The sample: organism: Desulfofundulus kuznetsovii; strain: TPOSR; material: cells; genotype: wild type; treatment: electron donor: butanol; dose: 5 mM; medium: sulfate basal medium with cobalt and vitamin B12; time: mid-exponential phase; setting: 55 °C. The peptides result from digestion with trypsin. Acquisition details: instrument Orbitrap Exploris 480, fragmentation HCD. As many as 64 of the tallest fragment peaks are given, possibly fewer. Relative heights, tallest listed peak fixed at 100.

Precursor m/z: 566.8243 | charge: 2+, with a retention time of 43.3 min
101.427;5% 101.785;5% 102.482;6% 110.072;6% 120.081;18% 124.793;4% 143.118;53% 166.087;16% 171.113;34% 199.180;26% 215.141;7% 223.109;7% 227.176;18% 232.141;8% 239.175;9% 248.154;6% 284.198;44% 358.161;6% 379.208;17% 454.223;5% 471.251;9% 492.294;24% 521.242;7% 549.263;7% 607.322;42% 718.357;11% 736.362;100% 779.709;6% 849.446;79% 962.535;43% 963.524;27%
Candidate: GLLLEDIFGR (tentative, 50%); GILLEDIFGR (tentative, 50%)
I/L variants: identical fragment masses.
Observed mass: 1131.634 Da
Assigned peaks, taking the likeliest candidate:
120.081	immonium F
143.118	a2
171.113	b2
199.180	int. LL-CO
227.176	int. LL
232.141	y2
284.198	b3
358.161	int. LED
379.208	y3
492.294	y4
607.322	y5
718.357	y6-H2O
736.362	y6
849.446	y7
962.535	y8